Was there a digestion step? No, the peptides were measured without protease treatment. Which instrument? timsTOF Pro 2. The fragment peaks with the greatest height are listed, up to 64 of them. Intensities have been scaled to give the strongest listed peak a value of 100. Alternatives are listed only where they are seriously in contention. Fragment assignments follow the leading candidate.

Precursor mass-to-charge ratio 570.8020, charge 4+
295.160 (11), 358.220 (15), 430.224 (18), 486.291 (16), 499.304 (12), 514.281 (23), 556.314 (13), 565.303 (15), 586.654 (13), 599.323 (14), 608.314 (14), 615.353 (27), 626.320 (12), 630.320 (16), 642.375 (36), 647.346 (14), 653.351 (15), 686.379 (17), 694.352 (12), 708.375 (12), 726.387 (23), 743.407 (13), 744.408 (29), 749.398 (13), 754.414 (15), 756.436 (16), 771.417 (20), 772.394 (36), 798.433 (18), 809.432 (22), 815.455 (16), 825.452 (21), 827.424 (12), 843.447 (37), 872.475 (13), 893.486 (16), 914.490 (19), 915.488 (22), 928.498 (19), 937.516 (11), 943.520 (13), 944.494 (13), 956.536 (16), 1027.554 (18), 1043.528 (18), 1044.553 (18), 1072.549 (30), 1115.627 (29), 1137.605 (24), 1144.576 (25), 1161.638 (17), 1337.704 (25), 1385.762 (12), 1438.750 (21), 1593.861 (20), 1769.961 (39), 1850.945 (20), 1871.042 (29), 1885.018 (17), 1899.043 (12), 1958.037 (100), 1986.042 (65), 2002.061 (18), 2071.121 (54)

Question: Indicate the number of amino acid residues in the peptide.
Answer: A total of 21 residues.

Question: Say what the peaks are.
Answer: 295.160 = y2 +LY | 708.375 = y6 | 809.432 = y7 +T | 937.516 = y8 +K | 1137.605 = y10 +AE | 1337.704 = y12 +EA | 1438.750 = y13 +T | 1850.945 = y17 | 430.224 = b4 | 686.379 = b6 +KQ | 743.407 = b7 +G | 943.520 = b9 +VT | 1072.549 = b10 +E | 915.488 = b17²⁺ | 1986.042 = b19 +GV | 726.387 = b7-NH3 | 825.452 = b8-NH3 | 599.323 = b12-NH3²⁺ | 1044.553 = a10 | 1958.037 = a19

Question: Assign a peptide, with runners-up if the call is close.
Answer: AEKTKQGVTEAAEKTKEGVLY
Estimated probability: 99%